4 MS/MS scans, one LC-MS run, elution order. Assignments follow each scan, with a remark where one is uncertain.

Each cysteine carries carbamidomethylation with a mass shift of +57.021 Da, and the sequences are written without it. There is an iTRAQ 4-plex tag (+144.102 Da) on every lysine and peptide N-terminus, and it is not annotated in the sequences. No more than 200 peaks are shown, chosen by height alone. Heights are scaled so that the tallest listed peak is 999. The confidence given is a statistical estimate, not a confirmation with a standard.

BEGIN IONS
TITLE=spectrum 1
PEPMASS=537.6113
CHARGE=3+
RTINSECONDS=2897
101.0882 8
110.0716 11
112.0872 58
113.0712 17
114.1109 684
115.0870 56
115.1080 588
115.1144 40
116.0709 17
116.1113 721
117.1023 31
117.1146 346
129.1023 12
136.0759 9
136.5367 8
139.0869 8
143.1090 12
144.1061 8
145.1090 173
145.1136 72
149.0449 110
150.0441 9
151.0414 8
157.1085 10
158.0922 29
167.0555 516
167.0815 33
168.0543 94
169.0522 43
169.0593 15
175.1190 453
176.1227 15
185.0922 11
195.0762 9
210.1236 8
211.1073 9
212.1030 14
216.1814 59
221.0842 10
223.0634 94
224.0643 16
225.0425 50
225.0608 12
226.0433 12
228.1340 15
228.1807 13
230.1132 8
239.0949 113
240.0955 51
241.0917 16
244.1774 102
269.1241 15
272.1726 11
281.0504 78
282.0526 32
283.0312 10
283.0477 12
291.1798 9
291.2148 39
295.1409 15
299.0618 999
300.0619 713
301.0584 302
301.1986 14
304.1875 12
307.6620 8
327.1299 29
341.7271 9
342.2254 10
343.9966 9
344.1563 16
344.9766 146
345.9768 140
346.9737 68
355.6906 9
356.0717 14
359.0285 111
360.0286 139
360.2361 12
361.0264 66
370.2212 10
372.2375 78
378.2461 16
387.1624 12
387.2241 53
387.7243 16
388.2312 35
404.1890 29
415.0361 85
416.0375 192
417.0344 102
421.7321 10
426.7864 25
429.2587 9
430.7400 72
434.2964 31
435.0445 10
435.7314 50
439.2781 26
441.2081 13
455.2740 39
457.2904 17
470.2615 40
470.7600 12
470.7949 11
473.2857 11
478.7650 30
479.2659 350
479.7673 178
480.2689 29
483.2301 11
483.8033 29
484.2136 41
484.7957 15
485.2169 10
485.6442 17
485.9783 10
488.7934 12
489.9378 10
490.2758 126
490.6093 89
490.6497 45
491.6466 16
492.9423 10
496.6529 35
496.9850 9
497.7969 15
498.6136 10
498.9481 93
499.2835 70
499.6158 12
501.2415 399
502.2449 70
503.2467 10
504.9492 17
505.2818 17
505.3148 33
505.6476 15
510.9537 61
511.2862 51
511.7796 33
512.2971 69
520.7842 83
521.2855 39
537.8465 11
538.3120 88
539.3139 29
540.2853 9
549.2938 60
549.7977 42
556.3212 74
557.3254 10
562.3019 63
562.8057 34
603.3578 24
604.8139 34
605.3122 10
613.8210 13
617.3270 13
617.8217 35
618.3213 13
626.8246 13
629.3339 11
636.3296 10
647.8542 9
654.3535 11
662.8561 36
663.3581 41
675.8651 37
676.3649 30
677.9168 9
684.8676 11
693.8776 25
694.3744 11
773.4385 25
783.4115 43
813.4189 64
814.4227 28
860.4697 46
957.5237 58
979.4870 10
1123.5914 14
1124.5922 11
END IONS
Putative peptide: VQTT(ph)PSKPGGDR
P(correct): 0.90
Runners-up: VQT(ph)TPSKPGGDR, probability 0.10
The doubt is over which residue is modified.
Mods: phosphorylation on T4; Chemical formula: C59[13C]6H112N19[15N]2O24P; Precursor error: +3.2 ppm; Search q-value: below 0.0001
Annotated peaks (first sequence): 112.0872: immonium R-NH3 | 114.1109: reporter | 115.1080: reporter | 115.1144: reporter | 116.1113: reporter | 117.1023: reporter | 117.1146: reporter | 145.1090: whole tag | 157.1085: y1-H2O | 158.0922: y1-NH3 | 175.1190: y1 | 176.1227: y1 M+1 | 212.1030: internal PGG | 216.1814: a1 | 244.1774: b1 | 327.1299: internal PGGD | 372.2375: b2 | 387.1624: y4-NH3 | 387.2241: y6^2 | 387.7243: y6^2 M+1 | 404.1890: y4 | 421.7321: y7-H2O^2 | 430.7400: y7^2 | 439.2781: internal PSK-H2O | 455.2740: b3-H2O | 457.2904: internal PSK | 470.2615: y8-H2O^2 | 470.7600: y8-H2O^2 M+1 | 473.2857: b3 | 479.2659: y8^2 | 479.7673: y8^2 M+1 | 480.2689: y8^2 M+2 | 483.2301: y5-H2O | 484.2136: y5-NH3 | 485.2169: y5-NH3 M+1 | 501.2415: y5 | 502.2449: y5 M+1 | 503.2467: y5 M+2 | 504.9492: precursor-H3PO4^3 | 505.2818: precursor-H3PO4^3 M+1 | 520.7842: y9-H3PO4^2 | 521.2855: y9-H3PO4^2 M+1 | 556.3212: b4-H3PO4 | 557.3254: b4-H3PO4 M+1 | 773.4385: y6 | 860.4697: y7 | 957.5237: y8

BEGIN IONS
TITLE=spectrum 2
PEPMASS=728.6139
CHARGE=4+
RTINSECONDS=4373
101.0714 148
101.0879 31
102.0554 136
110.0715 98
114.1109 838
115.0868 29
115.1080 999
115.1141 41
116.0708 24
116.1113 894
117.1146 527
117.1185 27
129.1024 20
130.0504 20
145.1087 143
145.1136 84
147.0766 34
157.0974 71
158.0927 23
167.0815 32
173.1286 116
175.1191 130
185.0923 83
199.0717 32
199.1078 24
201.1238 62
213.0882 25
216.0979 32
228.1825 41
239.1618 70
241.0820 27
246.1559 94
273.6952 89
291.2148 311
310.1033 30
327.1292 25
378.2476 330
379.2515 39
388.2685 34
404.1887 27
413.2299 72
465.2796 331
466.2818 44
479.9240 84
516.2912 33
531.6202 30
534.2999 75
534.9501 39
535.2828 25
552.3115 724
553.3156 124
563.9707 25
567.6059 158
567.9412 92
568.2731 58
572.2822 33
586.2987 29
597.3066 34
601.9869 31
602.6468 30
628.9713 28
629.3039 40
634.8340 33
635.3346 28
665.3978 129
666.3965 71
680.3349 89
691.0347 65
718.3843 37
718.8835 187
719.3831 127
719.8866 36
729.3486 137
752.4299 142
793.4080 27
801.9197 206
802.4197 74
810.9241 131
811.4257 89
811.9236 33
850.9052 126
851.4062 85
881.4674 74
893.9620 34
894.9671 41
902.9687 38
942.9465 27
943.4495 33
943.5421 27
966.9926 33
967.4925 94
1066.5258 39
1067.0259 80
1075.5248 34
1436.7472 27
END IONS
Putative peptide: MKYNTEGRVS(ph)PSPSQESLSSSK
P(correct): 0.90
Runners-up: MKYNTEGRVSPS(ph)PSQESLSSSK, probability 0.05
The doubt is over which residue is modified.
Mods: phosphorylation on S10; Chemical formula: C111[13C]9H200N32[15N]3O44PS; Precursor error: +3.6 ppm; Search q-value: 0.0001
Annotated peaks (first sequence): 101.0714: immonium Q | 102.0554: immonium E | 114.1109: reporter | 115.1080: reporter | 115.1141: reporter | 116.1113: reporter | 117.1146: reporter | 117.1185: reporter | 145.1087: whole tag | 157.0974: internal PS-CO | 167.0815: internal PS-H2O | 173.1286: internal SL-CO | 185.0923: internal PS | 201.1238: internal SL | 216.0979: internal NT | 291.2148: y1 | 378.2476: y2 | 379.2515: y2 M+1 | 413.2299: b4^2 | 465.2796: y3 | 466.2818: y3 M+1 | 534.2999: y4-H2O | 552.3115: y4 | 553.3156: y4 M+1 | 597.3066: y10^2 | 634.8340: b8^2 | 635.3346: b8^2 M+1 | 665.3978: y5 | 666.3965: y5 M+1 | 718.8835: b10-H3PO4^2 | 719.3831: b10-H3PO4^2 M+1 | 719.8866: b10-H3PO4^2 M+2 | 752.4299: y6 | 810.9241: b12-H3PO4^2 | 811.4257: b12-H3PO4^2 M+1 | 811.9236: b12-H3PO4^2 M+2 | 850.9052: b12-H2O^2 | 851.4062: b12-H2O^2 M+1 | 881.4674: y7 | 902.9687: b14-H3PO4^2 | 942.9465: b14-H2O^2 | 943.4495: b14-H2O^2 M+1 | 966.9926: b15-H3PO4^2 | 1436.7472: b10-H3PO4

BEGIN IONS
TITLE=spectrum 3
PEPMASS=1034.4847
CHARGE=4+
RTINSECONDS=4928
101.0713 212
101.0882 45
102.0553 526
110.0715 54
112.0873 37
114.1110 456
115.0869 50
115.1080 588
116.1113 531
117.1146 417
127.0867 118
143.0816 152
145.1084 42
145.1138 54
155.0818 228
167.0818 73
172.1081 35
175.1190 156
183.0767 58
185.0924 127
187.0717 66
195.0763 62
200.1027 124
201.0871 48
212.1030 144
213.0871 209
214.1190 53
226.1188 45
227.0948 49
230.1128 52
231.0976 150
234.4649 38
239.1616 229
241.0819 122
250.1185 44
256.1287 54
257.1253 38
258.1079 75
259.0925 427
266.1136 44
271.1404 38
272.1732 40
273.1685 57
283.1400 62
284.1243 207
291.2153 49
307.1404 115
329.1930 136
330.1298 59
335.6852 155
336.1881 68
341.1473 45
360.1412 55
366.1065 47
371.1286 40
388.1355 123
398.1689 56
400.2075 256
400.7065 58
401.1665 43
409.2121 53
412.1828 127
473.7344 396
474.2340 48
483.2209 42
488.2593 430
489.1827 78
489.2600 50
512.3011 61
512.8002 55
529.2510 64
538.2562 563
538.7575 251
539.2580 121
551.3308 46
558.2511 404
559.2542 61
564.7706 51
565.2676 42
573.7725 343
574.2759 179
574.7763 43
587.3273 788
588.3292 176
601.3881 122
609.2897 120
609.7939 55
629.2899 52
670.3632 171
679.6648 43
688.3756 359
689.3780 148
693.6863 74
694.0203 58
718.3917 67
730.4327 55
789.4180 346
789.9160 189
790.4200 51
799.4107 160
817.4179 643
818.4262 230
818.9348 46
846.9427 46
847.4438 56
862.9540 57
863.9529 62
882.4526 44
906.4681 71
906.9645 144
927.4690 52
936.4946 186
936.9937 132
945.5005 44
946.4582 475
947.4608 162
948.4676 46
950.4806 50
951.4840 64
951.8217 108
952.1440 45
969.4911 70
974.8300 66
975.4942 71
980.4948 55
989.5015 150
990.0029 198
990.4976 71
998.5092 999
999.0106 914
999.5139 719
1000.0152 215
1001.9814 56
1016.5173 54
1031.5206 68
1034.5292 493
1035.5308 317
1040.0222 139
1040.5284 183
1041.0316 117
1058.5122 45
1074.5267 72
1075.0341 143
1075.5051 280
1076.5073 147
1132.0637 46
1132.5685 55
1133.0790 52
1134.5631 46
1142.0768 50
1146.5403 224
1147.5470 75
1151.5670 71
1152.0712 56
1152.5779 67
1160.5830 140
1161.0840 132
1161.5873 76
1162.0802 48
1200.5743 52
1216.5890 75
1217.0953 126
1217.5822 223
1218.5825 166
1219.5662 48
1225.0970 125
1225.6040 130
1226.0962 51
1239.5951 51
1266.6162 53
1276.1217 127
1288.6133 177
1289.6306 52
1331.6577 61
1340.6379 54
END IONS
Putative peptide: QSQVTEEEAAAAQTEGPST(ph)PSSFPAQEEHREKPGR
P(correct): 0.60
Runners-up: QSQVTEEEAAAAQTEGPSTPS(ph)SFPAQEEHREKPGR, probability 0.25; QSQVTEEEAAAAQTEGPS(ph)TPSSFPAQEEHREKPGR, probability 0.05
The doubt is over which residue is modified.
Annotated peaks (first sequence): 101.0713: immonium Q | 102.0553: immonium E | 110.0715: immonium H | 112.0873: immonium R-NH3 | 114.1110: reporter | 115.0869: internal AA-CO | 115.1080: reporter | 116.1113: reporter | 117.1146: reporter | 127.0867: internal GP-CO | 143.0816: internal AA | 145.1084: whole tag | 155.0818: internal GP | 167.0818: internal PS-H2O | 172.1081: internal AQ-CO | 175.1190: y1 | 183.0767: internal EA-H2O | 185.0924: internal PS | 187.0717: internal EG | 200.1027: internal AQ | 201.0871: internal EA | 212.1030: internal QT-H2O | 213.0871: internal TE-H2O | 214.1190: internal AAA | 230.1128: internal QT | 231.0976: internal TE | 241.0819: internal EE-H2O | 258.1079: internal QE | 259.0925: internal EE | 266.1136: internal EGP-H2O | 271.1404: internal AAQ | 273.1685: b1 | 284.1243: internal EGP | 329.1930: y3 | 330.1298: internal EEA | 360.1412: internal TEE | 366.1065: internal PST(ph) | 388.1355: internal EEE | 401.1665: internal EEAA | 488.2593: b3 | 489.1827: internal TEEE | 489.2600: b3 M+1 | 512.3011: y7^2 | 512.8002: y7^2 M+1 | 587.3273: b4 | 588.3292: b4 M+1 | 601.3881: y4 | 670.3632: b5-H2O | 688.3756: b5 | 689.3780: b5 M+1 | 730.4327: y5 | 789.4180: y12^2 | 789.9160: y12^2 M+1 | 790.4200: y12^2 M+2 | 799.4107: b6-H2O | 817.4179: b6 | 818.4262: b6 M+1 | 862.9540: y13^2 | 906.4681: y14^2 | 906.9645: y14^2 M+1 | 946.4582: b7 | 947.4608: b7 M+1 | 948.4676: b7 M+2 | 989.5015: y16-H2O^2 | 990.0029: y16-NH3^2 | 990.4976: y16-NH3^2 M+1 | 998.5092: y16^2 | 999.0106: y16^2 M+1 | 999.5139: y16^2 M+2 | 1000.0152: y16^2 M+3 | 1040.0222: y17-H3PO4^2 | 1040.5284: y17-H3PO4^2 M+1 | 1041.0316: y17-H3PO4^2 M+2 | 1075.5051: b8 | 1076.5073: b8 M+1 | 1132.0637: y19-H3PO4^2 | 1132.5685: y19-H3PO4^2 M+1 | 1133.0790: y19-H3PO4^2 M+2 | 1146.5403: b9 | 1147.5470: b9 M+1 | 1160.5830: y20-H3PO4^2 | 1161.0840: y20-H3PO4^2 M+1 | 1161.5873: y20-H3PO4^2 M+2 | 1162.0802: y20-H3PO4^2 M+3 | 1200.5743: y20-H2O^2 | 1217.5822: b10 | 1218.5825: b10 M+1 | 1225.0970: y21-H3PO4^2 | 1225.6040: y21-H3PO4^2 M+1 | 1226.0962: y21-H3PO4^2 M+2 | 1288.6133: b11

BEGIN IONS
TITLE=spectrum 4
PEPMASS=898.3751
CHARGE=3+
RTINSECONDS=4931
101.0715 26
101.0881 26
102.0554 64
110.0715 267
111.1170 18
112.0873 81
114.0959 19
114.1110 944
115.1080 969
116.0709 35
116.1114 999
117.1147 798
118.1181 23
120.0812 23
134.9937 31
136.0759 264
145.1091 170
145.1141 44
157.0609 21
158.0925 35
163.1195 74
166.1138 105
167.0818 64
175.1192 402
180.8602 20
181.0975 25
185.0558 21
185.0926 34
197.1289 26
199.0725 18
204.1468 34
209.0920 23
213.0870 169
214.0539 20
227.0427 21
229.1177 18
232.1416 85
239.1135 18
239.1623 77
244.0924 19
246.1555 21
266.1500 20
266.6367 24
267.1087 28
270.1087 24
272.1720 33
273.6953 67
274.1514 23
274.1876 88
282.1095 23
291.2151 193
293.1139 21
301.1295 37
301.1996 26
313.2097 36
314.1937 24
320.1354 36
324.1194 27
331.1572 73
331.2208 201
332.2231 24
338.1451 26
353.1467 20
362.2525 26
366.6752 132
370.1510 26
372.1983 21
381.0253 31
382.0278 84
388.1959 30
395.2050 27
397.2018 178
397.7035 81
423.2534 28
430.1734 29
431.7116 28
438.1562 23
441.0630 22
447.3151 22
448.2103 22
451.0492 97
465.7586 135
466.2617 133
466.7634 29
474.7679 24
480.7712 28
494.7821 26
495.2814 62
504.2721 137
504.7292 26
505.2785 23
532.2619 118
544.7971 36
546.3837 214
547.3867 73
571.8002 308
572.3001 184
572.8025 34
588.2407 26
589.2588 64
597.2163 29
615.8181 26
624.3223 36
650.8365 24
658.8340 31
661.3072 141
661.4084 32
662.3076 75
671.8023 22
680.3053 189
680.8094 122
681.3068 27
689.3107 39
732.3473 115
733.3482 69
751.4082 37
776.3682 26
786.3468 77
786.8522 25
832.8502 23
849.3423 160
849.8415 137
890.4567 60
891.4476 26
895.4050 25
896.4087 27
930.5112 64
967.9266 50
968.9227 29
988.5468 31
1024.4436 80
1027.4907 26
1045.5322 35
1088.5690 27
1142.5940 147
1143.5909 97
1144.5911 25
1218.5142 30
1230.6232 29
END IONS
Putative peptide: SYHEAYEPDYGGGYS(ph)PSYDRR
P(correct): 0.98
Mods: phosphorylation on S15; Chemical formula: C113[13C]3H158N30[15N]O42P; Precursor error: +1.7 ppm
Annotated peaks: 102.0554: immonium E | 110.0715: immonium H | 112.0873: immonium R-NH3 | 114.1110: reporter | 115.1080: reporter | 116.1114: reporter | 117.1147: reporter | 118.1181: reporter M+1 | 136.0759: immonium Y | 145.1091: whole tag | 158.0925: y1-NH3 | 166.1138: y2^2 | 167.0818: internal PS-H2O | 175.1192: y1 | 185.0926: internal PS | 204.1468: a1 | 213.0870: internal PD | 232.1416: b1 | 239.1135: internal HE-CO | 266.6367: b3^2 | 267.1087: internal HE | 293.1139: internal YE | 301.1295: internal YH | 313.2097: y2-H2O | 314.1937: y2-NH3 | 320.1354: internal HEA-H2O | 331.1572: b4^2 | 331.2208: y2 | 332.2231: y2 M+1 | 338.1451: internal HEA | 366.6752: b5^2 | 388.1959: y6-H2O^2 | 395.2050: b2 | 397.2018: y6^2 | 397.7035: y6^2 M+1 | 430.1734: internal YHE | 431.7116: y7-H3PO4^2 | 448.2103: b6^2 | 504.2721: a3 | 505.2785: a3 M+1 | 532.2619: b3 | 661.3072: b4 | 662.3076: b4 M+1 | 680.3053: y12-H3PO4^2 | 680.8094: y12-H3PO4^2 M+1 | 681.3068: y12-H3PO4^2 M+2 | 732.3473: b5 | 733.3482: b5 M+1 | 776.3682: y6-NH3 | 786.3468: y14-H3PO4^2 | 786.8522: y14-H3PO4^2 M+1 | 895.4050: b6 | 896.4087: b6 M+1 | 967.9266: y17-H3PO4^2 | 1024.4436: b7 | 1218.5142: b9-H2O

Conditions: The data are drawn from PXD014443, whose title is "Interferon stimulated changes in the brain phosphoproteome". The sample originates from Mus musculus. The study asks how type I interferon (IFN-α) changes protein phosphorylation in the brain. Primary mouse microglia and astrocytes were treated with IFN-α for 0, 5, 15 and 30 min, and cerebella of transgenic GIFN39 mice with brain-targeted IFN-α production were compared with wild-type mice. Conditions were multiplexed with isobaric labels, and peptides were split into phospho-enriched and non-phosphorylated populations with HILIC fractionation. The enzyme used for digestion was trypsin. MS/MS acquired on Q Exactive.